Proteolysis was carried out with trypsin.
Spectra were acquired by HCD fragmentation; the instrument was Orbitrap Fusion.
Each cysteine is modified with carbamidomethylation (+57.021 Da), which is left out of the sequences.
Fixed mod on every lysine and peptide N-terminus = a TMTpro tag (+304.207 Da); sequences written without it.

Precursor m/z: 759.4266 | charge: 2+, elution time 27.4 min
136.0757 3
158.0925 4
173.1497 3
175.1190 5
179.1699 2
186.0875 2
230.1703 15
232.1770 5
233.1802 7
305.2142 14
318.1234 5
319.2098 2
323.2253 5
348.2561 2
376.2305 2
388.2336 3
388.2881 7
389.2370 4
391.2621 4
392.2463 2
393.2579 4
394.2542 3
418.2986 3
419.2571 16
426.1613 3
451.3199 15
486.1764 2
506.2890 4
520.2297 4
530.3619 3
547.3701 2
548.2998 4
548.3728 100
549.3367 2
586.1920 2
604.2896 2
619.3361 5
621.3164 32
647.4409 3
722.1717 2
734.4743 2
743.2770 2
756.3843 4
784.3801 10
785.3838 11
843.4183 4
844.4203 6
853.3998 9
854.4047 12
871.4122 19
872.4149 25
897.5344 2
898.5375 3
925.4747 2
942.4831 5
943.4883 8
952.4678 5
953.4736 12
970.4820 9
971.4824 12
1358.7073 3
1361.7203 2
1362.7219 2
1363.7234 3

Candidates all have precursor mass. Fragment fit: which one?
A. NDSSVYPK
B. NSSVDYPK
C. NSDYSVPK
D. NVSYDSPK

Answer: C

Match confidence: 0.99
Annotation:
  451.3199 y1
  548.3728 y2
  647.4409 y3
  734.4743 y4
  897.5344 y5
  419.2571 b1
  506.2890 b2
  621.3164 b3
  784.3801 b4
  871.4122 b5
  970.4820 b6
  530.3619 y2-H2O
  604.2896 b3-NH3
  853.3998 b5-H2O
  952.4678 b6-H2O
  391.2621 a1
  756.3843 a4
  843.4183 a5
  942.4831 a6
  136.0757 Imm-Y
  305.2142 whole tag